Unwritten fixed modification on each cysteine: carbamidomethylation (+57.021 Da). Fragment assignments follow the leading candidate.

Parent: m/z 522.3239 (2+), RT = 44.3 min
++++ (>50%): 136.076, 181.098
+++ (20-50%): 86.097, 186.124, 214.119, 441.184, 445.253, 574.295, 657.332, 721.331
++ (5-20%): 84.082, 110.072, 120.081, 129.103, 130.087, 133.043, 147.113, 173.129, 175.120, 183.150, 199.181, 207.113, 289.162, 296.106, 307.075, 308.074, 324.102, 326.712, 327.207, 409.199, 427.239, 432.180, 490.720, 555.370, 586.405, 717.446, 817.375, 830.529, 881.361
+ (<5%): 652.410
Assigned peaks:
84.082  Imm-K-NH3
86.097  Imm-L/I
129.103  y1-H2O
130.087  y1-NH3
147.113  y1
186.124  a2
214.119  b2
327.207  b3
586.405  y5
717.446  y6
830.529  y7
Possible peptides:
1) NVIMGIIRK, 0.98
Modifications: none
Chemical formula: C46H86N14O11S
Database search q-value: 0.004
Protein: Adenylate kinase (adenylate, D7FV44)
Residues: 224-232
Species: Ectocarpus siliculosus

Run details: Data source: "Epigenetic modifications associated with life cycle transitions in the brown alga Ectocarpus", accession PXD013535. Sample source (organism): Ectocarpus siliculosus. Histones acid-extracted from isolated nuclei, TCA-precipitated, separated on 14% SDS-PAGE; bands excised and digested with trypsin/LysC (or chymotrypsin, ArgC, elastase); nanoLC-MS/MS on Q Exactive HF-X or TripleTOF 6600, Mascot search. Sample details: strain: Ec32; material: histones from isolated nuclei; extract: acid-extracted histones, SDS-PAGE gel band, protease digest. Digestion of the proteins employed trypsin. The mass spectrometer used was Q Exactive HF-X, with HCD as the fragmentation method.